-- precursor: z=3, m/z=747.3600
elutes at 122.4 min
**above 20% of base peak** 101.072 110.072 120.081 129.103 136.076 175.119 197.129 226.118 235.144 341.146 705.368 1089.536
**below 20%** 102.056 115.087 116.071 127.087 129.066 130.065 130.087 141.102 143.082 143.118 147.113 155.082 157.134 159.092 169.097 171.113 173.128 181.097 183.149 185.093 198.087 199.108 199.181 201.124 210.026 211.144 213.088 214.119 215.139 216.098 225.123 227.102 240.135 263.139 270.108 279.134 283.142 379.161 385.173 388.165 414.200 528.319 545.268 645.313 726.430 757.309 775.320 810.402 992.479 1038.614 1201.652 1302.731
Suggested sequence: YVPGSSGSSNTLPTADPFTGAGR with an M+1 precursor [tentative, 60%]
Neutral mass: 2239.058 Da (M+1 peak)
Fragment matches:
120.081 Imm-F
136.076 Imm-Y
175.119 y1
235.144 a2
263.139 b2
385.173 int(PTAD)
545.268 y11^2
705.368 y7
992.479 y10
1089.536 y11

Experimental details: Organism: Homo sapiens. Recorded for this sample: material: peripheral blood mononuclear cells; treatment: inflammatory stimulation plus dexamethasone; extract: cytoplasmic proteins. The proteins were cleaved with trypsin. Precursors were fragmented using HCD.